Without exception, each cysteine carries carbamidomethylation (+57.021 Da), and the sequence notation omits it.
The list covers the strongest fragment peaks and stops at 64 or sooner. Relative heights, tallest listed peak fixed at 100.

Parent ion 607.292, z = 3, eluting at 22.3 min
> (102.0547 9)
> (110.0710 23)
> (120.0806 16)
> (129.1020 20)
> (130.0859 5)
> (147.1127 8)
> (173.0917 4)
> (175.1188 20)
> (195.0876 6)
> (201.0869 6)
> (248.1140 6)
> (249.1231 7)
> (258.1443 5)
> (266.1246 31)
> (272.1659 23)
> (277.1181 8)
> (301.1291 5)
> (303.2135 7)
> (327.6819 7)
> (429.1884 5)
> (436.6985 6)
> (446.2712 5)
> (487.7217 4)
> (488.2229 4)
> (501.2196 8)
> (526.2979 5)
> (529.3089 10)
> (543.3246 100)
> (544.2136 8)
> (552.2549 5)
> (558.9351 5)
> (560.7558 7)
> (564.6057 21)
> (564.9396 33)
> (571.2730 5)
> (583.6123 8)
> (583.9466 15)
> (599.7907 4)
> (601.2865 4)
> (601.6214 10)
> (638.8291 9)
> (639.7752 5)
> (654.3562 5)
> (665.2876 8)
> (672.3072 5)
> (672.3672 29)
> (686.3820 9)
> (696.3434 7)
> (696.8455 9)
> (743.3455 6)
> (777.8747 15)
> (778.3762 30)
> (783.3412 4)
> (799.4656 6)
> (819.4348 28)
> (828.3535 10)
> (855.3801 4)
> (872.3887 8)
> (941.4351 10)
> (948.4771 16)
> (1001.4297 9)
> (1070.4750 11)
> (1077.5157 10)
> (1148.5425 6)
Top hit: AGHYDKAEEFEPE[Methyl]KR
Match confidence: very likely
Alternative assignments: none in contention
Elemental formula: C80H118N22O27 | Calculated monoisotopic mass: 1818.8537 Da | Matched intensity: 75% | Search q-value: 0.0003
Peaks accounted for: 175.1188 y1, 303.2135 y2, 446.2712 y3, 543.3246 y4, 272.1659 y4^2, 672.3672 y5, 819.4348 y6, 948.4771 y7, 1077.5157 y8, 638.8291 y10^2, 696.3434 y11^2, 777.8747 y12^2, 564.6057 y13^3, 583.6123 y14^3, 266.1246 b3, 429.1884 b4, 544.2136 b5, 672.3072 b6, 743.3455 b7, 872.3887 b8, 436.6985 b8^2, 1001.4297 b9, 501.2196 b9^2, 526.2979 y4-NH3, 654.3562 y5-H2O, 327.6819 y5-H2O^2, 248.1140 b3-H2O, 601.2865 parent-H2O^3, 601.6214 parent-NH3^3, 173.0917 int(AE-CO), 195.0876 int(GH), 201.0869 int(AE), 249.1231 int(EF-CO), 277.1181 int(EF), 301.1291 int(HY), 102.0547 immonium E, 110.0710 immonium H, 120.0806 immonium F, 564.9396 y13^3+i, 583.9466 y14^3+i, 696.8455 y11^2+i

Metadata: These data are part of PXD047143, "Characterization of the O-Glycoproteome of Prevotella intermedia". The sample was taken from Prevotella intermedia ATCC 25611 = DSM 20706. Sample details: strain: ATCC 25611. Digestion: trypsin. Instrument: Orbitrap Fusion Lumos, HCD.